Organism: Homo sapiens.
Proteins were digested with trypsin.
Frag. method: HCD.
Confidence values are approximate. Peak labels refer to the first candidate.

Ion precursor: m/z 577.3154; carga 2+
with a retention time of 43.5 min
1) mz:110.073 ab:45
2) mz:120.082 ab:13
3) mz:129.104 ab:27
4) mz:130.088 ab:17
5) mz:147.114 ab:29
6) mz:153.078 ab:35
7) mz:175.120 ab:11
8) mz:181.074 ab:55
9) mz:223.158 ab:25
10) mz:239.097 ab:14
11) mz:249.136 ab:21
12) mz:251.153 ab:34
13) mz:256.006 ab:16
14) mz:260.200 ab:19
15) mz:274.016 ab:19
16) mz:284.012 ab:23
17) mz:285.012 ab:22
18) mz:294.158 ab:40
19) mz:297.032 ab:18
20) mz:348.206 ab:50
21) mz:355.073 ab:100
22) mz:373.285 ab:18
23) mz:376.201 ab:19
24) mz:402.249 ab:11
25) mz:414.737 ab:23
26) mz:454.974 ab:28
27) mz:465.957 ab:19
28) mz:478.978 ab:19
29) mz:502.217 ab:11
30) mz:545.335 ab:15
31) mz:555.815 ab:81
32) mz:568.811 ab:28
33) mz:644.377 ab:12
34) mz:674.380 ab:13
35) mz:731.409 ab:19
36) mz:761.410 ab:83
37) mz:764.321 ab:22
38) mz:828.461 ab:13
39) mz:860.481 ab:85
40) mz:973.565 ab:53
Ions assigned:
110.07 → immonium H
129.10 → y1-H2O
130.09 → y1-NH3
147.11 → y1
153.08 → a1
181.07 → b1
260.20 → y2
294.16 → b2
373.29 → y3
545.34 → y5
568.81 → precursor-NH3 2+
674.38 → y6
761.41 → y7
860.48 → y8
973.57 → y9
Match: [Carbamyl]-HLVSEGDLLK (secure, 99%)
Mods: carbamylation on the N-terminus
Chemical formula: C50H84N14O17
Theoretical neutral mass: 1152.6139 Da
Matched intensity: 47%
Cleavages seen: 8 of 9
Protein match: Serine/threonine-protein kinase 40 (STK40, Q8N2I9)
Residues: 222-231